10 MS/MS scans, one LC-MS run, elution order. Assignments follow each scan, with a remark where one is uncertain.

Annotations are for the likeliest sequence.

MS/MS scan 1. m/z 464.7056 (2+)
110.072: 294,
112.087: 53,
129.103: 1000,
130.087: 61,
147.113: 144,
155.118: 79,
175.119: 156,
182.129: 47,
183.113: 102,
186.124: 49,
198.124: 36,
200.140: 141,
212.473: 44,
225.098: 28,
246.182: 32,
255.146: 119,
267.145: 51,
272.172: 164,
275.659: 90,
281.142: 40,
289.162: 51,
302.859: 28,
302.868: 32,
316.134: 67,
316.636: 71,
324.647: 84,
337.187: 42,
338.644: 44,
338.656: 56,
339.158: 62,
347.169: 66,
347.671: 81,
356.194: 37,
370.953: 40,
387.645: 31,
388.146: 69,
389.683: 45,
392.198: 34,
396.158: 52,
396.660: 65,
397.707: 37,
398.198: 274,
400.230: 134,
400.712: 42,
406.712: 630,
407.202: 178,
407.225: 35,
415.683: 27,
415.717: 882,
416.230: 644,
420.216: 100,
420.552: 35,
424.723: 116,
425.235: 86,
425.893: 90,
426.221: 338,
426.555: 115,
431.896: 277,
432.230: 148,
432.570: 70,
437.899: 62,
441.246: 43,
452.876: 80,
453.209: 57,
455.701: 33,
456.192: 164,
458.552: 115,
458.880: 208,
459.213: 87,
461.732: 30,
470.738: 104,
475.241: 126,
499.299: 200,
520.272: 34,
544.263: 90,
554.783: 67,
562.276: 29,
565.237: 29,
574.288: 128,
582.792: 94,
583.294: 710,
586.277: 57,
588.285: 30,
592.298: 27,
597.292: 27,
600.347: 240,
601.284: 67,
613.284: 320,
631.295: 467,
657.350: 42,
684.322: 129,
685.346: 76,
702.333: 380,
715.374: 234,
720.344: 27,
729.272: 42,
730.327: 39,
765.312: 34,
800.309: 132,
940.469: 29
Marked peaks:
| m/z | ion |
|---|---|
| 175.119 | y1 |
| 289.162 | y2 |
| 475.241 | y3 |
| 562.276 | y4 |
| 729.272 | y5 |
| 800.309 | y6 |
| 200.140 | b2 |
| 544.263 | y4-H2O |
| 631.295 | y5-H3PO4 |
| 702.333 | y6-H3PO4 |
| 182.129 | b2-H2O |
| 183.113 | b2-NH3 |
| 356.194 | b4-H3PO4 |
| 415.717 | p-H3PO4^2 |
| 455.701 | p-H2O^2 |
| 456.192 | p-NH3^2 |
| 112.087 | Imm-R-NH3 |
Shortlist:
1) KAS(+79.97)SWNR | 65%
2) KASS(+79.97)WNR | 35%
Too few site-determining ions to place the modification firmly.
Source protein: Neuronal-specific septin-3 (SEPTIN3, Q9UH03)

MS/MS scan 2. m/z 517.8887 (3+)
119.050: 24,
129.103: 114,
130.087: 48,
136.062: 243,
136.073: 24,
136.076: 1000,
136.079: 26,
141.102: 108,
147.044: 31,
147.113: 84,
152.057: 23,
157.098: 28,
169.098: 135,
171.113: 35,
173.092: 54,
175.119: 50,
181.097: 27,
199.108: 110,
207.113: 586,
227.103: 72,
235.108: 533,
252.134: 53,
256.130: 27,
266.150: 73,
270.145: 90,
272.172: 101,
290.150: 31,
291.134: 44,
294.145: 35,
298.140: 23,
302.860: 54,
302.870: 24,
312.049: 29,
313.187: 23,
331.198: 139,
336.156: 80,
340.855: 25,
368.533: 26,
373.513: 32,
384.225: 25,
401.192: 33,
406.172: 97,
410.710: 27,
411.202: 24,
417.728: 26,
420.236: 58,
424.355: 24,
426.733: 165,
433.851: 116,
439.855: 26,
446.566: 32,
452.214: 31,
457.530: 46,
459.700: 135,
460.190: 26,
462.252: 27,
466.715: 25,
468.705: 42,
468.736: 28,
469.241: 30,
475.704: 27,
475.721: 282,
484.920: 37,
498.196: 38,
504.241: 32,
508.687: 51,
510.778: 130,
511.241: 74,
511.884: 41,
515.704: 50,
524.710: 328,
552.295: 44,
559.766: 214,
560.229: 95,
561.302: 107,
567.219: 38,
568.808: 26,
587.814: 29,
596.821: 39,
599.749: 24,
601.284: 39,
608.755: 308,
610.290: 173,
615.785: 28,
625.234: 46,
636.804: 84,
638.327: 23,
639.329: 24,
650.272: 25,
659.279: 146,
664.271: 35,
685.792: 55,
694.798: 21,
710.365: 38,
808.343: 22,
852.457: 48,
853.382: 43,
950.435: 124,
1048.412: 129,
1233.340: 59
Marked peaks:
| m/z | ion |
|---|---|
| 147.113 | y1 |
| 331.198 | y3 |
| 498.196 | y4 |
| 1048.412 | y9 |
| 524.710 | y9^2 |
| 560.229 | y10^2 |
| 608.755 | y11^2 |
| 406.172 | y11^3 |
| 659.279 | y12^2 |
| 439.855 | y12^3 |
| 694.798 | y13^2 |
| 235.108 | b2 |
| 336.156 | b3 |
| 504.241 | b5 |
| 129.103 | y1-H2O |
| 130.087 | y1-NH3 |
| 313.187 | y3-H2O |
| 157.098 | y3-H2O^2 |
| 567.219 | y5-H3PO4 |
| 853.382 | y8-H3PO4 |
| 950.435 | y9-H3PO4 |
| 475.721 | y9-H3PO4^2 |
| 515.704 | y9-H2O^2 |
| 511.241 | y10-H3PO4^2 |
| 559.766 | y11-H3PO4^2 |
| 599.749 | y11-H2O^2 |
| 610.290 | y12-H3PO4^2 |
| 650.272 | y12-H2O^2 |
| 685.792 | y13-H2O^2 |
| 207.113 | a2 |
| 511.884 | p-H2O^3 |
| 141.102 | int(PA-CO) |
| 169.098 | int(PA) |
| 171.113 | int(TP-CO) |
| 173.092 | int(AT) |
| 181.097 | int(TP-H2O) |
| 199.108 | int(TP) |
| 252.134 | int(ATP-H2O) |
| 256.130 | int(APS) |
| 266.150 | int(PAP) |
| 270.145 | int(ATP) |
| 384.225 | int(PSAK) |
| 136.076 | Imm-Y |
Shortlist:
1) YATPAPSAKS(+79.97)S(+79.97)PSK | 80%
2) YATPAPS(+79.97)AKSS(+79.97)PSK | 15%
Too few site-determining ions to place the modification firmly.
Source protein: Dihydropyrimidinase-related protein 1 (CRMP1, Q14194)

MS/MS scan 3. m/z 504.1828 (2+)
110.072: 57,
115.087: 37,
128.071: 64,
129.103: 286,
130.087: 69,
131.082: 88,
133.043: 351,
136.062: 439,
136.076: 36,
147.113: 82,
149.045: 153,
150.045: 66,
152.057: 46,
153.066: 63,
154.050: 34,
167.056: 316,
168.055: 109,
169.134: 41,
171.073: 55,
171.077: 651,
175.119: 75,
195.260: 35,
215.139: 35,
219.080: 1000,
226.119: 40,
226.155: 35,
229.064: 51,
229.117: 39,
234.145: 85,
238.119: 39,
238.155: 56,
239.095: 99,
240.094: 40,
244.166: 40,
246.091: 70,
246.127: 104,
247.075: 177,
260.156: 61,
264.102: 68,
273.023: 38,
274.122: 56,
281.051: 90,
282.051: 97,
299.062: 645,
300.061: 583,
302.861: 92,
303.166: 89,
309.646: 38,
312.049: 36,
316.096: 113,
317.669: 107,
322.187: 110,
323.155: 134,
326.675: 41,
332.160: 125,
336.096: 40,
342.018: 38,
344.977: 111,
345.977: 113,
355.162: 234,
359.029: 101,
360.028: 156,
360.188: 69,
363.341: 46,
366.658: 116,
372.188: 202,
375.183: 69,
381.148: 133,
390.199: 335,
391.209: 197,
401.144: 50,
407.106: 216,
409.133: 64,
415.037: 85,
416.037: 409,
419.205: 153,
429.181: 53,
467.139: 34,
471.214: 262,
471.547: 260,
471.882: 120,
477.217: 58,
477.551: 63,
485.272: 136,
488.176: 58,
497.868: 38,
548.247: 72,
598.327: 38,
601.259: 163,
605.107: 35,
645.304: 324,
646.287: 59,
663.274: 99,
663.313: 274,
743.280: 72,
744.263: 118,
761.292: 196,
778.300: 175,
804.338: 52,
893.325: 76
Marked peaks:
| m/z | ion |
|---|---|
| 147.113 | y1 |
| 234.145 | y2 |
| 401.144 | y3 |
| 488.176 | y4 |
| 601.259 | y5 |
| 761.292 | y6 |
| 381.148 | y6^2 |
| 247.075 | b2 |
| 407.106 | b3 |
| 129.103 | y1-H2O |
| 130.087 | y1-NH3 |
| 303.166 | y3-H3PO4 |
| 390.199 | y4-H3PO4 |
| 663.313 | y6-H3PO4 |
| 743.280 | y6-H2O |
| 744.263 | y6-NH3 |
| 332.160 | y6-H3PO4^2 |
| 229.064 | b2-H2O |
| 219.080 | a2 |
| 133.043 | Imm-C(cam) |
Shortlist:
1) DMC(+57.02)LSS(+79.97)SK | 90%
2) DMC(+57.02)LSSS(+79.97)K | 5%
Too few site-determining ions to place the modification firmly.
Elemental formula: C35H63N10O18PS2; Bond coverage: 6 of 7; Source protein: Synaptic vesicle glycoprotein 2B (SV2B, Q7L1I2)

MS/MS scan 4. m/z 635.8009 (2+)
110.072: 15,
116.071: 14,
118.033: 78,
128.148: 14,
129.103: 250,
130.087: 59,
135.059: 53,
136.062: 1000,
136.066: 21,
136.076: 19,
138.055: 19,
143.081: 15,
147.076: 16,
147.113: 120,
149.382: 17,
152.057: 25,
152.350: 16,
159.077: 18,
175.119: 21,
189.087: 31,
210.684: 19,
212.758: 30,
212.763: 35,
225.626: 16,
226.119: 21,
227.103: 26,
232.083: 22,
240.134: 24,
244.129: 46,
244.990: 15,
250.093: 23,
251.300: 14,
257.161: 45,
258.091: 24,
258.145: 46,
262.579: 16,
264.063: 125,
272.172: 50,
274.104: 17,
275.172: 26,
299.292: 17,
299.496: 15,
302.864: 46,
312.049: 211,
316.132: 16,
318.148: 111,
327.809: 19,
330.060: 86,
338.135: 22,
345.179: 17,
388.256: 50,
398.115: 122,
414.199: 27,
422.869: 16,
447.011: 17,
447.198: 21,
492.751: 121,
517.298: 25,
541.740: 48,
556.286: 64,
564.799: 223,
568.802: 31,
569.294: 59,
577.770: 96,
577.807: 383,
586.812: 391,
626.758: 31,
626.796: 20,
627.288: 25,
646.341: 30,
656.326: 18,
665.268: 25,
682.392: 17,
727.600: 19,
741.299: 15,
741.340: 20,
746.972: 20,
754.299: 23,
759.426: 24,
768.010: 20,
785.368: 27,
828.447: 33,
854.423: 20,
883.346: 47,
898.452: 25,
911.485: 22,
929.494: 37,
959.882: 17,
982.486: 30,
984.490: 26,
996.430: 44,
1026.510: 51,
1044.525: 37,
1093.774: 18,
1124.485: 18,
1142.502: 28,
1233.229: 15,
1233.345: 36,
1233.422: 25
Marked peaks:
| m/z | ion |
|---|---|
| 147.113 | y1 |
| 275.172 | y2 |
| 388.256 | y3 |
| 517.298 | y4 |
| 646.341 | y5 |
| 759.426 | y6 |
| 1142.502 | y9 |
| 244.129 | b2 |
| 345.179 | b3 |
| 754.299 | b6 |
| 883.346 | b7 |
| 996.430 | b8 |
| 1124.485 | b9 |
| 129.103 | y1-H2O |
| 130.087 | y1-NH3 |
| 257.161 | y2-H2O |
| 258.145 | y2-NH3 |
| 828.447 | y7-H3PO4 |
| 929.494 | y8-H3PO4 |
| 1044.525 | y9-H3PO4 |
| 226.119 | b2-H2O |
| 227.103 | b2-NH3 |
| 414.199 | b4-H3PO4 |
| 656.326 | b6-H3PO4 |
| 785.368 | b7-H3PO4 |
| 898.452 | b8-H3PO4 |
| 1026.510 | b9-H3PO4 |
| 586.812 | p-H3PO4^2 |
| 626.796 | p-H2O^2 |
| 627.288 | p-NH3^2 |
Shortlist:
1) KDTS(+79.97)LEELQK | 98%
Elemental formula: C50H88N13O23P; Bond coverage: 9 of 9; Source protein: Stathmin-3 (STMN3, Q9NZ72)

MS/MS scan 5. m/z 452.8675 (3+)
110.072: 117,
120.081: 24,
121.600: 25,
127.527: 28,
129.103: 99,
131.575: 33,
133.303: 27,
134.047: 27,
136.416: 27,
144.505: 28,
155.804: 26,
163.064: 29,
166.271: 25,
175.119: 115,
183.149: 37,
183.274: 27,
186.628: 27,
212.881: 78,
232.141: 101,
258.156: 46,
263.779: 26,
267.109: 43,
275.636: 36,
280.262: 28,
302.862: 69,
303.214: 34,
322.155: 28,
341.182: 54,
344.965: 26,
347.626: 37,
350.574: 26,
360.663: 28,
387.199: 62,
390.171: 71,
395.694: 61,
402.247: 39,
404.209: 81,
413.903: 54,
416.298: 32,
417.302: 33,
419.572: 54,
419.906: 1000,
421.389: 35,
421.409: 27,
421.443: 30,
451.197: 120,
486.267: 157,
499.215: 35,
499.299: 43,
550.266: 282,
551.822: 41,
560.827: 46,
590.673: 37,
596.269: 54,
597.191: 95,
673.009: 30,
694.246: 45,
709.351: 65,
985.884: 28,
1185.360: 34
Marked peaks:
| m/z | ion |
|---|---|
| 175.119 | y1 |
| 322.155 | y2 |
| 451.197 | y3 |
| 550.266 | y4 |
| 275.636 | y4^2 |
| 597.191 | b5 |
| 694.246 | b6 |
| 347.626 | b6^2 |
| 258.156 | y2-CH4SO |
| 387.199 | y3-CH4SO |
| 486.267 | y4-CH4SO |
| 499.215 | b5-H3PO4 |
| 596.269 | b6-H3PO4 |
| 709.351 | b7-H3PO4 |
Shortlist:
1) DGS(+79.97)KEPIVEM(+15.99)R | 99%
Elemental formula: C52H90N15O23PS; Bond coverage: 6 of 10; Source protein: Neural cell adhesion molecule 2 (NCAM2, O15394)

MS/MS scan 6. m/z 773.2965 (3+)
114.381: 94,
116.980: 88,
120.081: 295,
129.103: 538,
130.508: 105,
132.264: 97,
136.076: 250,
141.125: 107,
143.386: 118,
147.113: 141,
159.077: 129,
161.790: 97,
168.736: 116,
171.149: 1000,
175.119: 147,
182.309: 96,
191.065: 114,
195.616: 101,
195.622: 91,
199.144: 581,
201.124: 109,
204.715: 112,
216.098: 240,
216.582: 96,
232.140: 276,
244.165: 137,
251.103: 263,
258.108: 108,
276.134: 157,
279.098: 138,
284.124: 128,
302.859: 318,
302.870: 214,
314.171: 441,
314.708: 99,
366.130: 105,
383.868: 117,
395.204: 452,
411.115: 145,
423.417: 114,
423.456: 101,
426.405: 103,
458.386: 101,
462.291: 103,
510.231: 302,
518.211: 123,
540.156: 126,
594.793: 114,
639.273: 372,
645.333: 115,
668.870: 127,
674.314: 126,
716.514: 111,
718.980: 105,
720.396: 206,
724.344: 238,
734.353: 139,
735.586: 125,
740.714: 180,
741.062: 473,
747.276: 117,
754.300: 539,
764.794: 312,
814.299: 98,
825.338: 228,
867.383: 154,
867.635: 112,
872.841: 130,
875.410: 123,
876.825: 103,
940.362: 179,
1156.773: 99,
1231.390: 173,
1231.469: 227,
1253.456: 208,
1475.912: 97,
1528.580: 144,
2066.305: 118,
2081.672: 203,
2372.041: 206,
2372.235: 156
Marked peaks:
| m/z | ion |
|---|---|
| 175.119 | y1 |
| 232.140 | y2 |
| 395.204 | y3 |
| 510.231 | y4 |
| 639.273 | y5 |
| 754.300 | y6 |
| 825.338 | y7 |
| 940.362 | y8 |
| 199.144 | b2 |
| 314.171 | b3 |
| 1253.456 | y11-H3PO4 |
| 1528.580 | y13-H3PO4 |
| 764.794 | y13-H3PO4^2 |
| 674.314 | b6-H2O |
| 171.149 | a2 |
| 366.130 | int(DYS) |
| 120.081 | Imm-F |
| 136.076 | Imm-Y |
Shortlist:
1) VVDYSQFQES(+79.97)DDADEDYGR | 98%
Elemental formula: C94H133N24O43P; Bond coverage: 10 of 18; Source protein: Nuclear ubiquitous casein and cyclin-dependent kinase substrate 1 (NUCKS1, Q9H1E3)

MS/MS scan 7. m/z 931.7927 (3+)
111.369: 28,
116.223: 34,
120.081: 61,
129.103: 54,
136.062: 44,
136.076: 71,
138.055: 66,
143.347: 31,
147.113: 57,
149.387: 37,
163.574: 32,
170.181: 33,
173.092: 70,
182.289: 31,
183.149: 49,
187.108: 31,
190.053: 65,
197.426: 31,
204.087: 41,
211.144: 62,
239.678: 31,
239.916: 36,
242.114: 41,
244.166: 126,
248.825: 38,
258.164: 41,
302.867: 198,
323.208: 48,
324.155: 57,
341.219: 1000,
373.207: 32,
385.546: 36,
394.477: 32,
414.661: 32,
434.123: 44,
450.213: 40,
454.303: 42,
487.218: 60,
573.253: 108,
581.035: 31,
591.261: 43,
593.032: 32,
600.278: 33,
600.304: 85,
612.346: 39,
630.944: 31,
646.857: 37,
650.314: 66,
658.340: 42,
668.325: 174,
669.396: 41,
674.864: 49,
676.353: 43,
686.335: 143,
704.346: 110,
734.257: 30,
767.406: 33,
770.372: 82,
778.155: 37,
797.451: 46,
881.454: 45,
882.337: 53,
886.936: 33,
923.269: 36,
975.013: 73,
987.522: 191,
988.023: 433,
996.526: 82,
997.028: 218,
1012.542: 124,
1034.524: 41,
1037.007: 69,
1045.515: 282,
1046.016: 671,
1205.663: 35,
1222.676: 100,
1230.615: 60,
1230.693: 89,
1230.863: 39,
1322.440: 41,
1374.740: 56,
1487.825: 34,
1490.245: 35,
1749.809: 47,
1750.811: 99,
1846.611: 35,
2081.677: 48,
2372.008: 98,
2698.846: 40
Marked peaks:
| m/z | ion |
|---|---|
| 147.113 | y1 |
| 244.166 | y2 |
| 341.219 | y3 |
| 454.303 | y4 |
| 669.396 | y6 |
| 797.451 | y7 |
| 1012.542 | y9 |
| 1222.676 | y11 |
| 1045.515 | y18^2 |
| 173.092 | b2 |
| 591.261 | b6 |
| 704.346 | b7 |
| 129.103 | y1-H2O |
| 323.208 | y3-H2O |
| 1205.663 | y11-NH3 |
| 996.526 | y18-H3PO4^2 |
| 1037.007 | y18-NH3^2 |
| 242.114 | b3-H2O |
| 573.253 | b6-H2O |
| 686.335 | b7-H2O |
| 676.353 | a7 |
| 324.155 | int(PPE) |
| 487.218 | int(PPEY) |
| 600.304 | int(PPEYL) |
| 136.076 | Imm-Y |
| 1046.016 | y18^2 isotope |
Shortlist:
1) ATSTTELPPEYLTS(+79.97)PLSQQSQLPPK | 70%
2) ATSTTELPPEYLT(+79.97)SPLSQQSQLPPK | 15%
Too few site-determining ions to place the modification firmly.
Source protein: Hepatocyte growth factor-regulated tyrosine kinase substrate (HGS, O14964)

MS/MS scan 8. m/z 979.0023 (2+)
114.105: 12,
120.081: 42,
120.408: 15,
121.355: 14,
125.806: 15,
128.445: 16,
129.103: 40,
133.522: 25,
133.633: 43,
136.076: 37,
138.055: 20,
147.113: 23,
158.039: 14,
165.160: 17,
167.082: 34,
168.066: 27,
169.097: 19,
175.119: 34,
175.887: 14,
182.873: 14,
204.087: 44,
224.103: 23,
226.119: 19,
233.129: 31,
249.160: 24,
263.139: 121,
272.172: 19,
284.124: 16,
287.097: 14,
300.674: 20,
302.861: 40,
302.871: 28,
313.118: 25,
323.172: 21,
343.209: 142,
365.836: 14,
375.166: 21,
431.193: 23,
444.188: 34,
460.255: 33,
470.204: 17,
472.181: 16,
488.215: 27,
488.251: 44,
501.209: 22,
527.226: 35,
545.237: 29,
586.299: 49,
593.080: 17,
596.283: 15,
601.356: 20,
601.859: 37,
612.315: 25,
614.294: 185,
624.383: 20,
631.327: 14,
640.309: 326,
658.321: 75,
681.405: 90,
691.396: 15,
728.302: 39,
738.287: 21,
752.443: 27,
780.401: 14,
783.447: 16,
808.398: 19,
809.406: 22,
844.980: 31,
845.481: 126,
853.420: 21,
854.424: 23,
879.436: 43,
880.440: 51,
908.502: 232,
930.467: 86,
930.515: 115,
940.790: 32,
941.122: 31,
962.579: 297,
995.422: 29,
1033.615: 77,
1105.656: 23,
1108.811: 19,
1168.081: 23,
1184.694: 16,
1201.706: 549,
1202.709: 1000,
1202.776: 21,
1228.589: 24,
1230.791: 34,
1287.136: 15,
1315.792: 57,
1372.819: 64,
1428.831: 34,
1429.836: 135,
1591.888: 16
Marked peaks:
| m/z | ion |
|---|---|
| 175.119 | y1 |
| 343.209 | y3 |
| 624.383 | y6 |
| 681.405 | y7 |
| 752.443 | y8 |
| 962.579 | y10 |
| 1033.615 | y11 |
| 1201.706 | y13 |
| 601.356 | y13^2 |
| 1428.831 | y16 |
| 1591.888 | y17 |
| 844.980 | y18^2 |
| 995.422 | b10 |
| 431.193 | b4-H3PO4 |
| 488.215 | b5-H3PO4 |
| 545.237 | b6-H3PO4 |
| 658.321 | b7-H3PO4 |
| 738.287 | b7-H2O |
| 226.119 | int(AGP) |
| 375.166 | int(PYGG) |
| 488.251 | int(PYGGL) |
| 136.076 | Imm-Y |
Shortlist:
1) TS(+79.97)PYGGLPAAPLAGPALPAR | 65%
2) T(+79.97)SPYGGLPAAPLAGPALPAR | 35%
Too few site-determining ions to place the modification firmly.
Source protein: Potassium/sodium hyperpolarization-activated cyclic nucleotide-gated channel 2 (HCN2, Q9UL51)

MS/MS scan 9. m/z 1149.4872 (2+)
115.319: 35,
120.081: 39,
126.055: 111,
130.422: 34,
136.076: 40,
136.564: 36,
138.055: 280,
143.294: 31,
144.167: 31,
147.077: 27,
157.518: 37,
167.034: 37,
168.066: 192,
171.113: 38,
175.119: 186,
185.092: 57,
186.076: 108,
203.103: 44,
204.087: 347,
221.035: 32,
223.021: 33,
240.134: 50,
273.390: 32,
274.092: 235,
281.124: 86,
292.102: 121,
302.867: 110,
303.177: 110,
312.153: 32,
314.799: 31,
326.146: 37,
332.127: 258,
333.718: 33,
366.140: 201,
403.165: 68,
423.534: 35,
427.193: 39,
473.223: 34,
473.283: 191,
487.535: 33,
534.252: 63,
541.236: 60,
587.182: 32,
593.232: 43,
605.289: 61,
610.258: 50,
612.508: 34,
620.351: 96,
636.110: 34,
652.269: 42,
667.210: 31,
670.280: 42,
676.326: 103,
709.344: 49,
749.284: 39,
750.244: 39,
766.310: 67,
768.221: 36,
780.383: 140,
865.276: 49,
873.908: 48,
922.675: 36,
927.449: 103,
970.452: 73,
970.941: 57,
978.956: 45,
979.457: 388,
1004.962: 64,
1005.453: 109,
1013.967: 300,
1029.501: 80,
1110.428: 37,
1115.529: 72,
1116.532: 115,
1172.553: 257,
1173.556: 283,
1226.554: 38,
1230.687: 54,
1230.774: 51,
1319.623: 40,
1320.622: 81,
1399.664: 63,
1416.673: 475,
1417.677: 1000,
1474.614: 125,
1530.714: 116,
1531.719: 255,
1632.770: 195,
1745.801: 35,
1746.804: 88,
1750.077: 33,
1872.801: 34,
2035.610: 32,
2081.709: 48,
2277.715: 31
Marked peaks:
| m/z | ion |
|---|---|
| 175.119 | y1 |
| 303.177 | y2 |
| 473.283 | y4 |
| 620.351 | y5 |
| 780.383 | y6 |
| 927.449 | y7 |
| 1115.529 | y9 |
| 1172.553 | y10 |
| 1319.623 | y11 |
| 1416.673 | y12 |
| 1530.714 | y13 |
| 1745.801 | y15 |
| 978.956 | y17^2 |
| 667.210 | b6 |
| 670.280 | b7-H3PO4 |
| 750.244 | b7-H2O |
| 865.276 | b8-NH3 |
| 147.077 | a2 |
| 326.146 | int(PNN) |
| 427.193 | int(PNNT) |
| 541.236 | int(PNNTN) |
| 120.081 | Imm-F |
| 1173.556 | y10 isotope |
Shortlist:
1) SSS(+79.97)PNNTNPFGSTFC(+57.02)FGLQR | 45%
2) S(+79.97)SSPNNTNPFGSTFC(+57.02)FGLQR | 40%
3) SS(+79.97)SPNNTNPFGSTFC(+57.02)FGLQR | 15%
Too few site-determining ions to place the modification firmly.
Source protein: Phagosome assembly factor 1 (PHAF1, Q9BSU1)

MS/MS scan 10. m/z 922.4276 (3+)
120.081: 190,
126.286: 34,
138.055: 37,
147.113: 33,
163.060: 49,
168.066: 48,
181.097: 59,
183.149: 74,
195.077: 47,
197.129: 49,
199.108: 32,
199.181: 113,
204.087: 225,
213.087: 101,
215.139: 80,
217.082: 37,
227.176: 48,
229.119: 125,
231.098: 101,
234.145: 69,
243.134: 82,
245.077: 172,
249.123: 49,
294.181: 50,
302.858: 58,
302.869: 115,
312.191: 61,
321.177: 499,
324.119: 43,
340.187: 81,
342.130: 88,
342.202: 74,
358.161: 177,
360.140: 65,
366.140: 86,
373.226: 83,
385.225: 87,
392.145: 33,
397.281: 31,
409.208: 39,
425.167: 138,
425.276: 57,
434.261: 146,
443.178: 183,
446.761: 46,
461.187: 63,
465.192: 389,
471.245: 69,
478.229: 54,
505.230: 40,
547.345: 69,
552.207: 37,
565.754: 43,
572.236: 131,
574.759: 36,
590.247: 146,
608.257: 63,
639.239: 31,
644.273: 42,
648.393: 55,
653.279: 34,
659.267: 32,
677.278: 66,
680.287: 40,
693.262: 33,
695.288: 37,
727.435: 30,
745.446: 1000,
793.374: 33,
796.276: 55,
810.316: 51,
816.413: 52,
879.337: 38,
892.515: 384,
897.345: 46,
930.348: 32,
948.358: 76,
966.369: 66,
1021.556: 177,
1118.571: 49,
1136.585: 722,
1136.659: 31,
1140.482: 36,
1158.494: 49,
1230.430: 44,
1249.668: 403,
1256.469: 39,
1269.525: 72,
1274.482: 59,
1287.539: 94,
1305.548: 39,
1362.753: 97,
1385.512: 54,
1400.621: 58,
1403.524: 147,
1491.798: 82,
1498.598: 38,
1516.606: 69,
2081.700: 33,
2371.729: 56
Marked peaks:
| m/z | ion |
|---|---|
| 147.113 | y1 |
| 234.145 | y2 |
| 321.177 | y3 |
| 434.261 | y4 |
| 547.345 | y5 |
| 648.393 | y6 |
| 745.446 | y7 |
| 373.226 | y7^2 |
| 892.515 | y8 |
| 446.761 | y8^2 |
| 1021.556 | y9 |
| 1136.585 | y10 |
| 1249.668 | y11 |
| 1362.753 | y12 |
| 1491.798 | y13 |
| 231.098 | b2 |
| 360.140 | b3 |
| 461.187 | b4 |
| 608.257 | b5 |
| 695.288 | b6 |
| 810.316 | b7 |
| 897.345 | b8 |
| 1274.482 | b11 |
| 1403.524 | b12 |
| 1516.606 | b13 |
| 727.435 | y7-H2O |
| 1118.571 | y10-H2O |
| 213.087 | b2-H2O |
| 342.130 | b3-H2O |
| 443.178 | b4-H2O |
| 590.247 | b5-H2O |
| 677.278 | b6-H2O |
| 879.337 | b8-H2O |
| 966.369 | b9-H3PO4 |
| 1256.469 | b11-H2O |
| 1305.548 | b12-H3PO4 |
| 1385.512 | b12-H2O |
| 1498.598 | b13-H2O |
| 181.097 | int(PT-H2O) |
| 197.129 | int(TL-H2O) |
| 199.108 | int(PT) |
| 199.181 | int(II-CO) |
| 215.139 | int(TL) |
| 217.082 | int(DE-CO) |
| 227.176 | int(II) |
| 229.119 | int(ID) |
| 243.134 | int(IE) |
| 245.077 | int(DE) |
| 249.123 | int(TF) |
| 294.181 | int(PTL-H2O) |
| 312.191 | int(PTL) |
| 340.187 | int(PIE) |
| 342.202 | int(IID) |
| 358.161 | int(IDE) |
| 392.145 | int(DEF) |
| 425.276 | int(PTLI) |
| 471.245 | int(EIID) |
| 505.230 | int(IDEF) |
| 120.081 | Imm-F |
Shortlist:
1) ETETFSDSS(+79.97)PIEIIDEFPTLISSK | 95%
Elemental formula: C119H186N25O48P; Bond coverage: 20 of 23; Source protein: Reticulon-4 (RTN4, Q9NQC3)

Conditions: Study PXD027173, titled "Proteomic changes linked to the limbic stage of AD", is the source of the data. The sample was sourced from Homo sapiens. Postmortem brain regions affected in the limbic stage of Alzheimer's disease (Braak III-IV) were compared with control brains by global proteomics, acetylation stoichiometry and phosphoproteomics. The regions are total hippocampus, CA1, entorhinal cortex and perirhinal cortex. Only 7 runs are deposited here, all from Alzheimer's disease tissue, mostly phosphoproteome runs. Experimental condition: material: brain tissue, entorhinal cortex; clinical group: Alzheimer's disease (Braak stage III-IV); extract: Fe(III)-IMAC phosphopeptide enrichment. The peptides result from digestion with trypsin. How were the spectra acquired? On Q Exactive HF, using HCD.